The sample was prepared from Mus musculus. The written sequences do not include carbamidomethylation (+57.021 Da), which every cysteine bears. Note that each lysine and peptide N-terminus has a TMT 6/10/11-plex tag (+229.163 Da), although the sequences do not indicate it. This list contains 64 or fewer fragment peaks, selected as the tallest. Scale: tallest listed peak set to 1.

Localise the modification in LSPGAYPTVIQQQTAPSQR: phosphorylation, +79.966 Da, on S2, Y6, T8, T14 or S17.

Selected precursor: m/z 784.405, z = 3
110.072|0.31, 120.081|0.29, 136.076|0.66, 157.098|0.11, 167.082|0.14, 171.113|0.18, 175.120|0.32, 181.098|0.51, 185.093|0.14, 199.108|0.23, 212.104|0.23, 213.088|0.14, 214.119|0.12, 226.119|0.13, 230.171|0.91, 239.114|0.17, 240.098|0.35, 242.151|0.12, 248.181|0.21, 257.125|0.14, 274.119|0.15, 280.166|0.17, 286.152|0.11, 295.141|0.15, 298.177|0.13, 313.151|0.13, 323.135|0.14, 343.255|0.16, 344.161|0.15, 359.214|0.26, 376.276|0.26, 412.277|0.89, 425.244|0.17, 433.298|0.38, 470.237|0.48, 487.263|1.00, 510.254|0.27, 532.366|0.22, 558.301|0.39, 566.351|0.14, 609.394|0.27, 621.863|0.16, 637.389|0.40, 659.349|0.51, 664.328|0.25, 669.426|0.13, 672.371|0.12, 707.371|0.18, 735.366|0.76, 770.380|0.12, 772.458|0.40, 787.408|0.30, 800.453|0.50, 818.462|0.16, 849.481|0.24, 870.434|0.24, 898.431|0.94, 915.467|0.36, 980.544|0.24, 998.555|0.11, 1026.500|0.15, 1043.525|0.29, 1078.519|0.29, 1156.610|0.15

Supporting ion data: b2 at 510.254, b4 at 664.328 and b5 at 735.366. Fit: S2, not Y6. Modification at S2 explains b2 at 510.254, b4 at 664.328 and b5 at 735.366; modification at T8 does not. y6 at 659.349, b5 at 735.366 and b6 at 898.431 will fit S2 but will not fit T14. The position is S2, as in LS[Phospho]PGAYPTVIQQQTAPSQR.

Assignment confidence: near certain
Fragment assignments: {"136.076": "imm Y", "157.098": "int PS-CO", "167.082": "int PS-H2O", "171.113": "int PT-CO", "175.120": "y1", "181.098": "int PT-H2O", "185.093": "int PS", "199.108": "int PT", "226.119": "int PGA", "230.171": "intact tag", "242.151": "int IQ", "257.125": "int QQ", "280.166": "int PTV-H2O", "286.152": "y2-NH3", "295.141": "int PSQ-H2O", "298.177": "int PTV", "313.151": "int PSQ", "343.255": "b1", "412.277": "b2-H3PO4", "470.237": "y4-NH3", "487.263": "y4", "510.254": "b2", "558.301": "y5", "566.351": "b4-H3PO4", "637.389": "b5-H3PO4", "659.349": "y6", "664.328": "b4", "707.371": "a5", "735.366": "b5", "770.380": "y7-NH3", "787.408": "y7", "800.453": "b6-H3PO4", "870.434": "a6", "898.431": "b6", "915.467": "y8", "998.555": "b8-H3PO4", "1026.500": "y9-NH3", "1043.525": "y9", "1078.519": "b8-H2O", "1156.610": "y10"}